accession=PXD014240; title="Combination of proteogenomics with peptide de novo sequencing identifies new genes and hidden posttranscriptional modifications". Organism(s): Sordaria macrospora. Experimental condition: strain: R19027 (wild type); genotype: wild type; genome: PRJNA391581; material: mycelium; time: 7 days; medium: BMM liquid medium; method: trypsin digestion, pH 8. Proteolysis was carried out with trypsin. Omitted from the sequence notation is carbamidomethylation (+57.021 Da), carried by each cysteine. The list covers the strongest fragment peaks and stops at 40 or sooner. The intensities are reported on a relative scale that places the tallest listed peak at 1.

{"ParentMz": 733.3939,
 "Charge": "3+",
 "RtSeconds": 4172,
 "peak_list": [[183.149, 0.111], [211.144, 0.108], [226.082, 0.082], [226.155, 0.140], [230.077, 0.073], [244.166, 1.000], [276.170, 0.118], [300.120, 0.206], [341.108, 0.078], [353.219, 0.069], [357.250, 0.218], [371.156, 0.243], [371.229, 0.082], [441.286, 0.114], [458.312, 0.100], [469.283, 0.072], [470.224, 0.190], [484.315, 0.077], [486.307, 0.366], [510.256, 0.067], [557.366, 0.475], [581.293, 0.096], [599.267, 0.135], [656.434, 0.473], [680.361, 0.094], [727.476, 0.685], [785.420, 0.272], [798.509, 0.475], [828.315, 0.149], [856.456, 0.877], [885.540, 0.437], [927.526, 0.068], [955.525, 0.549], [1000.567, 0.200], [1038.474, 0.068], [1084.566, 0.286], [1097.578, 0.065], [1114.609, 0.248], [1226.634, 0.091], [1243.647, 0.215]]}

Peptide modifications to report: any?
Modifications to report: none.

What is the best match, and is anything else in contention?
1) KFPLPSDAVENDSAAVSLLPK 0.99

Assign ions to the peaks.
internal-PL-CO at 183.149; internal-PL at 211.144; y2-H2O at 226.155; internal-ND at 230.077; y2 at 244.166; b2 at 276.170; internal-PSD at 300.120; y3 at 357.250; internal-PSDA at 371.156; internal-AVSL at 371.229; a4 at 458.312; b4-NH3 at 469.283; internal-PSDAV at 470.224; b4 at 486.307; internal-PLPSD at 510.256; y5 at 557.366; internal-PLPSDA at 581.293; internal-PSDAVE at 599.267; y6 at 656.434; y7 at 727.476; b7 at 785.420; y8 at 798.509; b8 at 856.456; y9 at 885.540; a9 at 927.526; b9 at 955.525; y10 at 1000.567; b10 at 1084.566; y11-NH3 at 1097.578; y11 at 1114.609; y12-NH3 at 1226.634; y12 at 1243.647

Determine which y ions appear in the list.
y2, y3, y5, y6, y7, y8, y9, y10, y11 and y12.

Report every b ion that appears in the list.
b2, b4, b7, b8, b9 and b10.

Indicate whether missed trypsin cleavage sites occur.
The sequence shows 1: after K1.

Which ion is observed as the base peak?
At m/z 244.166 the ion is y2, which denotes the last 2 residues (PK), charge 1+.